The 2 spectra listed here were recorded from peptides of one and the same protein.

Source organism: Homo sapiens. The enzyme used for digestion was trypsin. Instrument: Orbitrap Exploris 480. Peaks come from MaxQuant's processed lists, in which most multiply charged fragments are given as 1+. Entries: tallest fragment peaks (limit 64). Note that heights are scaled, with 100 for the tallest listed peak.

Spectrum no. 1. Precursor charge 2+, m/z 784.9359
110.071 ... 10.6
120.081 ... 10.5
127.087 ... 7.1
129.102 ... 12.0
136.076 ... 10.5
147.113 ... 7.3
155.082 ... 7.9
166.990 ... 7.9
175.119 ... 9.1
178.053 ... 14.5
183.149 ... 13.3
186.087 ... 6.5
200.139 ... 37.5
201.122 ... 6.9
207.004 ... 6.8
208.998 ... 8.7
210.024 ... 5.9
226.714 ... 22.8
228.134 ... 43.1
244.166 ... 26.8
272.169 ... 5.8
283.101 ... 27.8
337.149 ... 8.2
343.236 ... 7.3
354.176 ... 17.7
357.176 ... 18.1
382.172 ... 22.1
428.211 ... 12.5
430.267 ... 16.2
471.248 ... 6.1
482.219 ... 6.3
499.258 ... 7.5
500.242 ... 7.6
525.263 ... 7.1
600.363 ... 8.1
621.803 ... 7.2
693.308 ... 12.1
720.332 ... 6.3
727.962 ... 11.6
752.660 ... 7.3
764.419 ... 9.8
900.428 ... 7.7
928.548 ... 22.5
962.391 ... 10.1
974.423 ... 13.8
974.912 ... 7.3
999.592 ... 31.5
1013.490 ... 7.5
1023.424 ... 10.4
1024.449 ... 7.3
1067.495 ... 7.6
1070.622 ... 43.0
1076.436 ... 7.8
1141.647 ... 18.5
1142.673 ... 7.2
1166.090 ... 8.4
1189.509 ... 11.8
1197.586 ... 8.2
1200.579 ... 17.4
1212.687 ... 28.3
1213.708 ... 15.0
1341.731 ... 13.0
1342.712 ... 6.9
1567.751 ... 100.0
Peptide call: NLEAAAATQVAVSVPK - 99%
Interpreted peaks: y1-H2O 129.10; y1 147.11; a2 200.14; b2 228.13; y2 244.17; y3 343.24; b3 357.18; b4 428.21; y4 430.27; b5-NH3 482.22; b5 499.26; y6 600.36; y9 928.55; y10 999.59; y11 1070.62; y12 1141.65; y13 1212.69; y14 1341.73

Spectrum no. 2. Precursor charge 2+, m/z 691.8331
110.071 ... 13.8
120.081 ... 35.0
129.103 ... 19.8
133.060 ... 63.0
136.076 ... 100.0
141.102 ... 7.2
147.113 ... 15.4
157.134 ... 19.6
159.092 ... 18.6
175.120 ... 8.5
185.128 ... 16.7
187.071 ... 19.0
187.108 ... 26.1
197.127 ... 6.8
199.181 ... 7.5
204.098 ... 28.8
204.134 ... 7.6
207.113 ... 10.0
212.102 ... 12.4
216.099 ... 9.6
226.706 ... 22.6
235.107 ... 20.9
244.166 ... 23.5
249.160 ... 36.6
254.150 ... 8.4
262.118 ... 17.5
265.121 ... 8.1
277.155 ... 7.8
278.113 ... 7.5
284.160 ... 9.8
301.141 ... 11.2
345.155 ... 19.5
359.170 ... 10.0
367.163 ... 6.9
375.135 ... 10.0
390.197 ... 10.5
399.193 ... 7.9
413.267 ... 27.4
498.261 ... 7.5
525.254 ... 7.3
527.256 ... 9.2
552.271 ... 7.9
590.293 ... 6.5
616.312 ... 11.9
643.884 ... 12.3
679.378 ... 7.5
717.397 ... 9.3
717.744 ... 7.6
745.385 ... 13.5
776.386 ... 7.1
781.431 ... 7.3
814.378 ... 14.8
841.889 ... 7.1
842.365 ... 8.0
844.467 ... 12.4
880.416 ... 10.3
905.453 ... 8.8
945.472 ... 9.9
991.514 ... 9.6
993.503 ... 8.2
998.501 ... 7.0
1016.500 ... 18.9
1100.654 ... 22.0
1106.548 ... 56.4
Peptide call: AISEPNFSVAYAN - 99%
Interpreted peaks: immonium F 120.08; y1 133.06; immonium Y 136.08; a2 157.13; b2 185.13; y2-NH3 187.07; y2 204.10; a3 244.17; b3-H2O 254.15; int. PNF 359.17; y3 367.16; b5 498.26; int. PNFSVA 616.31; b9 945.47; b10-H2O 998.50; b10 1016.50

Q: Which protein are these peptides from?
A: Eukaryotic translation initiation factor 4 gamma 1 (EIF4G1, Q04637).